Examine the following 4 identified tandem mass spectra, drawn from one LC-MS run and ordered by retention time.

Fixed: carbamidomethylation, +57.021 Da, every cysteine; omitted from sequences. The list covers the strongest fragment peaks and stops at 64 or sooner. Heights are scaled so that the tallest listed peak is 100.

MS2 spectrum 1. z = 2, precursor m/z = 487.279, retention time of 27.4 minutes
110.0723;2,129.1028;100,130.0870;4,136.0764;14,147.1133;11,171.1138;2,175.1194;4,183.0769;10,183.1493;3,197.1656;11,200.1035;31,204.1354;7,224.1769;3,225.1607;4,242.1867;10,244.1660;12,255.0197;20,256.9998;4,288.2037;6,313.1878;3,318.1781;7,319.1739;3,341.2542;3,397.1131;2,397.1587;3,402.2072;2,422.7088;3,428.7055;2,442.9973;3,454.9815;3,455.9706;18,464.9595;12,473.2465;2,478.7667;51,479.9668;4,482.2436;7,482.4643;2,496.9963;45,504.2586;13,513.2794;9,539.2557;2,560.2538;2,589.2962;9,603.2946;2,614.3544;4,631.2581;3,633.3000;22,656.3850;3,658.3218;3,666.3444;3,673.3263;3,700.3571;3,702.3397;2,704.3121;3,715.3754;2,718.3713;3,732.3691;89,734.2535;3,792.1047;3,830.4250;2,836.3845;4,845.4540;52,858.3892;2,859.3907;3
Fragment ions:
* 147.1133 = y1
* 204.1354 = y2
* 318.1781 = y3
* 504.2586 = y4
* 633.3000 = y5
* 732.3691 = y6
* 845.4540 = y7
* 242.1867 = b2
* 341.2542 = b3
* 656.3850 = b5
* 129.1028 = y1-H2O
* 130.0870 = y1-NH3
* 224.1769 = b2-H2O
* 225.1607 = b2-NH3
* 478.7667 = precursor-NH3++
Proposed peptide: KIVEWNGK (confidence 99%)

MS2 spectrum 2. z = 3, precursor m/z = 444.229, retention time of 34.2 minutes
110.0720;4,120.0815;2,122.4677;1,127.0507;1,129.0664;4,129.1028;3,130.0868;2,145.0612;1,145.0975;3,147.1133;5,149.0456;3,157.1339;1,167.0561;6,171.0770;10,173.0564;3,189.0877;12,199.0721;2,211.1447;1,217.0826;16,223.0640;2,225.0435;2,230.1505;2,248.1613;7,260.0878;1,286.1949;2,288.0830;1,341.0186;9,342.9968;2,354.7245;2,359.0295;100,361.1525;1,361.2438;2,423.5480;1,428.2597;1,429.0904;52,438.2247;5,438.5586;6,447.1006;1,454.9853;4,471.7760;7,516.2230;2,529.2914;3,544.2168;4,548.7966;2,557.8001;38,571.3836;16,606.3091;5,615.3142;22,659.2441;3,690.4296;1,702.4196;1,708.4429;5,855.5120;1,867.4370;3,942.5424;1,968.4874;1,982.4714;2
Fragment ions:
* 147.1133 = y1
* 248.1613 = y2
* 361.2438 = y3
* 571.3836 = y5
* 286.1949 = y5++
* 708.4429 = y6
* 354.7245 = y6++
* 855.5120 = y7
* 428.2597 = y7++
* 942.5424 = y8
* 471.7760 = y8++
* 529.2914 = y9++
* 557.8001 = y10++
* 615.3142 = y11++
* 217.0826 = b2
* 129.1028 = y1-H2O
* 130.0868 = y1-NH3
* 230.1505 = y2-H2O
* 690.4296 = y6-H2O
* 548.7966 = y10-H2O++
* 606.3091 = y11-H2O++
* 199.0721 = b2-H2O
* 189.0877 = a2
* 438.2247 = precursor-H2O+++
* 145.0612 = internal DG-CO
* 173.0564 = internal DG
* 211.1447 = internal PL
* 260.0878 = internal GDS
* 288.0830 = internal DGD
* 110.0720 = imm. H
* 120.0815 = imm. F
* 438.5586 = precursor-H2O+++ M+1
Proposed peptide: TDGDSFHPLITK (confidence 99%)

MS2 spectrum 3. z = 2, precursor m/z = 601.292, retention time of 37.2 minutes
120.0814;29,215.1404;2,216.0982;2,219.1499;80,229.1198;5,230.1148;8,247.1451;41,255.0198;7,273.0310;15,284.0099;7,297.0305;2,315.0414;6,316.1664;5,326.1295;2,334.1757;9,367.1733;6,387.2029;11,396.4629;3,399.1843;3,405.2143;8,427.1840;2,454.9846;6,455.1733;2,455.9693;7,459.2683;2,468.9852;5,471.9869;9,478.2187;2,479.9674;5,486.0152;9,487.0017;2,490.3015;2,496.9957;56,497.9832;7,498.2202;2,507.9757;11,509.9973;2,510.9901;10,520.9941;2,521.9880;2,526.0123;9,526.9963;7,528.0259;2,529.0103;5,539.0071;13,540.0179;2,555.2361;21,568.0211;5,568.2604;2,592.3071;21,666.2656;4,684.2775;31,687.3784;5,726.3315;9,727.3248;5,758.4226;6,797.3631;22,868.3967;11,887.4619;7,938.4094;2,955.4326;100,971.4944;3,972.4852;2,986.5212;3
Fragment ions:
* 230.1148 = y2
* 367.1733 = y3
* 498.2202 = y4
* 555.2361 = y5
* 684.2775 = y6
* 797.3631 = y7
* 399.1843 = y7++
* 868.3967 = y8
* 955.4326 = y9
* 478.2187 = y9++
* 247.1451 = b2
* 334.1757 = b3
* 405.2143 = b4
* 666.2656 = y6-H2O
* 938.4094 = y9-NH3
* 316.1664 = b3-H2O
* 387.2029 = b4-H2O
* 219.1499 = a2
* 326.1295 = internal GMH
* 455.1733 = internal EGMH
* 120.0814 = imm. F
Proposed peptide: FVSAIEGMHPN (confidence 99%)

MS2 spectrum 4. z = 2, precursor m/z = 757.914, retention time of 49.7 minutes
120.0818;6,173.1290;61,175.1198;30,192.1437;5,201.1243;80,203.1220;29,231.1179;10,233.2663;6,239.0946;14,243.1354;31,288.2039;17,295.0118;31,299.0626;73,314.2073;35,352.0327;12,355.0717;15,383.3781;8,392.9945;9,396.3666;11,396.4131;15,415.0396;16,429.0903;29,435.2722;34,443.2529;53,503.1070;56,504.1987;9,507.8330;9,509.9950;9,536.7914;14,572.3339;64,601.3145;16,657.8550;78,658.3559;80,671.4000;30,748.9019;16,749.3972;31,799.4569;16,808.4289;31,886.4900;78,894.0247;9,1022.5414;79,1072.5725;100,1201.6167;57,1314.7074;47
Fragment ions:
* 175.1198 = y1
* 288.2039 = y2
* 435.2722 = y3
* 572.3339 = y4
* 671.4000 = y5
* 799.4569 = y6
* 886.4900 = y7
* 1072.5725 = y8
* 536.7914 = y8++
* 1201.6167 = y9
* 601.3145 = y9++
* 1314.7074 = y10
* 657.8550 = y10++
* 201.1243 = b2
* 314.2073 = b3
* 443.2529 = b4
* 173.1290 = a2
* 748.9019 = precursor-H2O++
* 749.3972 = precursor-NH3++
* 243.1354 = internal IE
* 120.0818 = imm. F
* 658.3559 = y10++ M+1
Proposed peptide: TVIEWSQVHFLR (confidence 99%)

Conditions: Organism: Homo sapiens. Peptide fragmentation: HCD.